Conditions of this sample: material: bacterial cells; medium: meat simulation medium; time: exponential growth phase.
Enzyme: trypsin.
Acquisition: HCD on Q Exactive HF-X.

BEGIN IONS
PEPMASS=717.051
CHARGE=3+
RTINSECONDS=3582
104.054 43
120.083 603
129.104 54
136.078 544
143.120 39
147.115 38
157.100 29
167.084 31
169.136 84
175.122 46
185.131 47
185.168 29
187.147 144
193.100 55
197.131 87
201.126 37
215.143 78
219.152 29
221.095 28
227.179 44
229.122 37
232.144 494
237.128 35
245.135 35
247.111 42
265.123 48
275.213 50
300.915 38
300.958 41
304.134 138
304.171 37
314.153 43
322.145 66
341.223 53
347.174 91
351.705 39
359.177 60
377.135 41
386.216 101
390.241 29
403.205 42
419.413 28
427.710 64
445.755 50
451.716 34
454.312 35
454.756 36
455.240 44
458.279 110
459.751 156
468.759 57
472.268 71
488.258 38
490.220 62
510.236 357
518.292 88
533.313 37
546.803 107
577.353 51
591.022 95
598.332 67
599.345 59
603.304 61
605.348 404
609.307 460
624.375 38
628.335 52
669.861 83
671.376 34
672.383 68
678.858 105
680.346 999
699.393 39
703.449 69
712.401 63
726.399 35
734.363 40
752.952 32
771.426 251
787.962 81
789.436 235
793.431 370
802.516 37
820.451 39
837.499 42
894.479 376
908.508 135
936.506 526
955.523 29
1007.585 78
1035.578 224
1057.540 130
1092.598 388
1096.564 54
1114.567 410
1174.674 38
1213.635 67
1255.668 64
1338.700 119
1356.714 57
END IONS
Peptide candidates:
1. RSTIFPSFVGYTIAVYDGR, almost certain, 99%
Modifications: none; Calculated monoisotopic mass: 2148.1004 Da; Intensity explained: 81%; Cleavages seen: 15 of 18; Precursor neutral mass: 2148.131 Da
Interpreted peaks:
* 680.346 = y6
* 120.083 = imm. F
* 136.078 = imm. Y
* 936.506 = b8
* 232.144 = y2
* 609.307 = y5
* 1114.567 = y10
* 605.348 = b5
* 1092.598 = b10
* 894.479 = y8
* 793.431 = y7
* 510.236 = y4
* 771.426 = b7-H2O
* 789.436 = b7
* 1035.578 = b9
* 459.751 = b8-H2O(2+)
* 187.147 = int. TI-CO
* 304.134 = int. GYT-H2O
* 908.508 = a8
* 1057.540 = y9
* 1338.700 = b12-H2O
* 458.279 = b4
* 546.803 = b10(2+)
* 678.858 = b12(2+)
* 386.216 = b7-H2O(2+)
* 347.174 = y3
* 518.292 = b9(2+)
* 197.131 = int. TI-H2O
* 669.861 = b12-H2O(2+)
* 1007.585 = a9
* 215.143 = int. TI
* 1213.635 = y11
* 322.145 = int. GYT
* 1255.668 = b11
* 1356.714 = b12
* 468.759 = b8(2+)
* 193.100 = int. GY-CO
* 1096.564 = y10-H2O
* 129.104 = int. VG-CO
* 628.335 = b11(2+)
* 577.353 = a5
* 265.123 = int. YT
* 185.131 = int. IA
* 175.122 = y1
* 247.111 = y4-NH3(2+)
* 351.705 = b6(2+)
* 820.451 = b15(2+)
* 488.258 = int. PSFVG
* 304.171 = int. FVG
* 726.399 = b13-H2O(2+)
* 237.128 = int. YT-CO
* 157.100 = int. VG
* 221.095 = int. GY